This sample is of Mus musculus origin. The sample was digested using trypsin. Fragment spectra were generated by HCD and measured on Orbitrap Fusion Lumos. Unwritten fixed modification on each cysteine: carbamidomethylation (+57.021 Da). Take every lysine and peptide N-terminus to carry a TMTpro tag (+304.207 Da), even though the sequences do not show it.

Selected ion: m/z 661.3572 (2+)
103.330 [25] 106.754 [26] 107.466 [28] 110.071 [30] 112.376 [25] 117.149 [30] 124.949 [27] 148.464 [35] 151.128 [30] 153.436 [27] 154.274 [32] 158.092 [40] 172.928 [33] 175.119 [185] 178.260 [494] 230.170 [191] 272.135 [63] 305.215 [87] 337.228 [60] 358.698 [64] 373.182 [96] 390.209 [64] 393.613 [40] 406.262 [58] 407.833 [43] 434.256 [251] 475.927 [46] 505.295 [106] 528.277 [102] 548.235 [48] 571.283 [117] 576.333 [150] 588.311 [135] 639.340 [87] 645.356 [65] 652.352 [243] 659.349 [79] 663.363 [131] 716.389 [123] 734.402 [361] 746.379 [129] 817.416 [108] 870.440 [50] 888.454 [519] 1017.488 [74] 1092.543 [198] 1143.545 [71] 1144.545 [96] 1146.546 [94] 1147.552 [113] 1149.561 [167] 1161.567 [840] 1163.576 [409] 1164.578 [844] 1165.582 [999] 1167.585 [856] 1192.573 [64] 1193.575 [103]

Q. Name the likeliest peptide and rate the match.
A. EAASAPTTGGR (confidence 99%)

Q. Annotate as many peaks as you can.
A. y1-NH3 158.092; y1 175.119; y3-NH3 272.135; whole tag 305.215; y4-NH3 373.182; y4 390.209; a1 406.262; b1 434.256; b2 505.295; y6-NH3 571.283; b3 576.333; y6 588.311; b4-H2O 645.356; precursor-H2O 2+ 652.352; y7 659.349; b4 663.363; b5-H2O 716.389; b5 734.402; y8 746.379; y9 817.416; y10-H2O 870.440; y10 888.454

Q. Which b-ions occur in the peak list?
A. b1, b2, b3, b4 and b5.

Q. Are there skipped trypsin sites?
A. Count: 0.

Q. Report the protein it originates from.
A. UPF0690 protein C1orf52 homolog (Q9CWU4), residues 36 to 46 (not unique: other genes encoding it, 1).

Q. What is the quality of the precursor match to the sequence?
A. The calculated m/z is 661.3552, so the error is +3.0 ppm.